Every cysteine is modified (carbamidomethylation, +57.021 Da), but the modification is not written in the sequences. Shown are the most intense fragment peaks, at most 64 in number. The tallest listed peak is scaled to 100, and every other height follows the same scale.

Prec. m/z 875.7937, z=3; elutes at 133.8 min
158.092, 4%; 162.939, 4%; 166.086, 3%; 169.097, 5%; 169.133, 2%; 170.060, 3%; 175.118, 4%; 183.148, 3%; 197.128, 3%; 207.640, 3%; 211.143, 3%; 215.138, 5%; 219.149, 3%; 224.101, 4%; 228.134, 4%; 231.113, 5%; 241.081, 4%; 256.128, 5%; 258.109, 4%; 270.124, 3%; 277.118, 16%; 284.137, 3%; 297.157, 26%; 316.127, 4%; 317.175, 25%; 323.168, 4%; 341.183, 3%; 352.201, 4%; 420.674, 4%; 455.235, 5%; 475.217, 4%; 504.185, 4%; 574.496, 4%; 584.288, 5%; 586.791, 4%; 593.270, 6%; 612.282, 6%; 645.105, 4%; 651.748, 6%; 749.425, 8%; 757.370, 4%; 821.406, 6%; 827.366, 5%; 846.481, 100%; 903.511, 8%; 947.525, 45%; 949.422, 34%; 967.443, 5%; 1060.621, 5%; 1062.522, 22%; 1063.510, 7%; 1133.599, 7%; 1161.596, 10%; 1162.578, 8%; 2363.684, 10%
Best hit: GRSEYVQEIVFEQLTPGSVIAFR 0.90
Molecular formula: C119H185N31O36 | Theoretical neutral mass: 2624.3599 Da | Mass error: -0.2 ppm | Observed mass: 2624.359 Da | Order not shown by the fragments: G1-Y5, V6-Q7, F11-Q13, G17-F22
Fragment annotation: y1-NH3 at 158.092, y1 at 175.118, int LT-H2O at 197.128, int LT at 215.138, int VQ at 228.134, int TPG at 256.128, int QE at 258.109, int FE at 277.118, b3-NH3 at 284.137, int PGSV at 341.183, b8++ at 475.217, b5 at 593.270, y7 at 749.425, y8 at 846.481, y16++ at 903.511, y9 at 947.525, b8 at 949.422, y10 at 1060.621, b9 at 1062.522, a10 at 1133.599, b10 at 1161.596

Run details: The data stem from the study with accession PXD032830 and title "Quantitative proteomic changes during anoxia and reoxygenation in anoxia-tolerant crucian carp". The protease used was trypsin. Instrument | Q Exactive.